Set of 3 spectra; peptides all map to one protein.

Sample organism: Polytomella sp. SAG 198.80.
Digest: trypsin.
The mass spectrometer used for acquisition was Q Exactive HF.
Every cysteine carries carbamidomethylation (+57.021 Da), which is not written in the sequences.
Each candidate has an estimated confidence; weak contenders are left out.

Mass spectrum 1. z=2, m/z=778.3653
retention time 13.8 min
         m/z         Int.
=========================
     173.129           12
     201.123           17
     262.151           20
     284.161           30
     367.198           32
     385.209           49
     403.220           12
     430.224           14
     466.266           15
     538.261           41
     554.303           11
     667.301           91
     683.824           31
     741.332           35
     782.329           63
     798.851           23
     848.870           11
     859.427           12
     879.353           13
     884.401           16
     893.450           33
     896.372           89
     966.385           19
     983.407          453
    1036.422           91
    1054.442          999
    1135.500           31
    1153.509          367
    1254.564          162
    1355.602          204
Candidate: VTTTVASNDEFESR
Certainty: very strong
Labelled peaks:
| m/z | ion |
|---|---|
| 173.129 | a2 |
| 201.123 | b2 |
| 262.151 | y2 |
| 284.161 | b3-H2O |
| 385.209 | b4-H2O |
| 403.220 | b4 |
| 538.261 | y4 |
| 667.301 | y5 |
| 782.329 | y6 |
| 879.353 | y7-NH3 |
| 896.372 | y7 |
| 966.385 | y8-NH3 |
| 983.407 | y8 |
| 1036.422 | y9-H2O |
| 1054.442 | y9 |
| 1135.500 | y10-H2O |
| 1153.509 | y10 |
| 1254.564 | y11 |
| 1355.602 | y12 |

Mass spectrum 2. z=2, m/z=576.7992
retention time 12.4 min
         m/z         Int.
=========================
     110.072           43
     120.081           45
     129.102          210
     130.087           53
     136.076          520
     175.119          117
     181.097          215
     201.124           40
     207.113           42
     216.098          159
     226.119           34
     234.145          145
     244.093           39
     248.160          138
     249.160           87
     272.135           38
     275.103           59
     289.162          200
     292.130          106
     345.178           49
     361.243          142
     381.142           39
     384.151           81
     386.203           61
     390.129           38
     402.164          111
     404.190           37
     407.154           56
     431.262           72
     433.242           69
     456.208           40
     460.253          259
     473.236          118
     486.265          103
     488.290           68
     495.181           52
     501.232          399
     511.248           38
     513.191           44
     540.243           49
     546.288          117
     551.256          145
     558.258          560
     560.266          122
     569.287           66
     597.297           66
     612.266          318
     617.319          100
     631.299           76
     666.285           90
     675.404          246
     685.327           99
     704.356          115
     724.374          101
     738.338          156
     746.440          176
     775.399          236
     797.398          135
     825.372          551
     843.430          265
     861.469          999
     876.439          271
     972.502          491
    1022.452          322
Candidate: LYTASADGNLK
Certainty: very strong
Labelled peaks:
| m/z | ion |
|---|---|
| 129.102 | y1-H2O |
| 130.087 | y1-NH3 |
| 136.076 | Imm-Y |
| 249.160 | a2 |
| 431.262 | y4 |
| 511.248 | y10-H2O^2+ |
| 546.288 | y5 |
| 617.319 | y6 |
| 704.356 | y7 |
| 775.399 | y8 |
| 876.439 | y9 |

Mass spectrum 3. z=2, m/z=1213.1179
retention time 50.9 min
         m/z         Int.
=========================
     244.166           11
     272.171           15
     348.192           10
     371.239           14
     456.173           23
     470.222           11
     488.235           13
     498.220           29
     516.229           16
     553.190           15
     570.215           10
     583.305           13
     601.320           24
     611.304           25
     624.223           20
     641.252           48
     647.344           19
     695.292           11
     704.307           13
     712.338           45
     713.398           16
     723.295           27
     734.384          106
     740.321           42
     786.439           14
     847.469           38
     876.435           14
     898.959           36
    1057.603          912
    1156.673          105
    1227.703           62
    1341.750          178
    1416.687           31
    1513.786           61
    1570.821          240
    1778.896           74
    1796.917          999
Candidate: LTEDGLPEGGDNAVPIISFEVPR
Certainty: very strong
Labelled peaks:
| m/z | ion |
|---|---|
| 272.171 | y2 |
| 348.192 | ISF internal |
| 371.239 | y3 |
| 456.173 | PEGGD internal |
| 488.235 | a5 |
| 498.220 | b5-H2O |
| 516.229 | b5 |
| 570.215 | PEGGDN internal |
| 611.304 | b6-H2O |
| 647.344 | y5 |
| 734.384 | y6 |
| 847.469 | y7 |
| 898.959 | y17^2+ |
| 1057.603 | y9 |
| 1156.673 | y10 |
| 1227.703 | y11 |
| 1341.750 | y12 |
| 1513.786 | y14 |
| 1570.821 | y15 |
| 1778.896 | b18 |
| 1796.917 | y17 |

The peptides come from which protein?
Eukaryotic translation initiation factor 3 subunit I (PPAR00522_LOCUS12993, A0A7S0V0Y0, Polytomella parva).

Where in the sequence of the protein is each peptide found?
LYTASADGNLK (67-77), LTEDGLPEGGDNAVPIISFEVPR (127-149), VTTTVASNDEFESR (263-276).

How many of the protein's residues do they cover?
Together they cover 48 out of 333 residues (14%).